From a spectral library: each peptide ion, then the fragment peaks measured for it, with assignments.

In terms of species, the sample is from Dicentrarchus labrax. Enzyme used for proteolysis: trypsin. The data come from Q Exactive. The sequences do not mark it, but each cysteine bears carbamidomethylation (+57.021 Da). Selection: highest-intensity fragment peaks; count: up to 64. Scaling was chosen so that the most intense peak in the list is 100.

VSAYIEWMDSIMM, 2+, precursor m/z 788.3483
116.821 13
120.081 44
123.926 14
129.102 18
133.032 23
136.076 69 immonium Y
147.113 14
150.059 100 y1
151.791 15
159.092 28 immonium W
169.097 25 b2-H2O
169.134 18
172.655 13
183.149 17
194.118 18
200.525 14
201.123 17
211.144 18
213.959 12
233.096 14
238.716 14
240.134 47 b3-H2O
243.134 18
247.076 18
258.145 19 b3
263.384 14
281.099 92 y2
283.346 17
298.140 21
316.096 18 internal MDS-H2O
316.130 15
322.140 35 internal SAY
334.107 18 internal MDS
344.491 14
353.160 17
393.213 27 a4
395.265 24
416.805 14
417.212 15
419.440 14
421.209 21 b4
435.224 41 internal SAYI
440.243 13
442.740 19
447.191 17 internal MDSI
480.041 13
502.176 21
524.256 17
533.115 15
546.258 24
564.270 26
663.336 14 b6
714.392 19
729.816 15
750.344 19
760.177 17
785.424 25
849.412 17 b7
1098.630 18
1622.057 16
Probability correct: 99%